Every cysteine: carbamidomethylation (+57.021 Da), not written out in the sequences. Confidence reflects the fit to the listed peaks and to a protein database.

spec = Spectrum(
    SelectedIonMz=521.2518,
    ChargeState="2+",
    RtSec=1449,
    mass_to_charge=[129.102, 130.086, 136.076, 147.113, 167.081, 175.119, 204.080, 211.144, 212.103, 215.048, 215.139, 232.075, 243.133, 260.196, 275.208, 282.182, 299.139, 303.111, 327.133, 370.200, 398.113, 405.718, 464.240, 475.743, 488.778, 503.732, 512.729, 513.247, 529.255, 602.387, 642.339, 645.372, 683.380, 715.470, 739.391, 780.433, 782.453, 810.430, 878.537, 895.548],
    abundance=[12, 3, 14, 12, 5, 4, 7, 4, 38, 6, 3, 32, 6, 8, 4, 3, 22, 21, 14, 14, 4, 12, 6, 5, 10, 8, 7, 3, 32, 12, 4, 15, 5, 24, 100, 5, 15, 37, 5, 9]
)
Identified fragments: y1 at 175.119; a2 at 204.080; int(PL) at 211.144; b2 at 232.075; int(APL) at 282.182; b3 at 303.111; y6^2+ at 370.200; y7^2+ at 405.718; b5 at 513.247; y4 at 529.255; y5 at 642.339; y6 at 739.391; y7 at 810.430
Plausible peptides:
- ACAPLPCPR, very high
Formula: C43H72N14O12S2
Theoretical neutral mass: 1040.4896 Da
Explained intensity: 50%
Residues whose order the peaks leave open: A1-C2, P6-P8

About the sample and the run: The sample: run type: standard. Fragmentation by HCD. Origin: chemical peptide synthesis.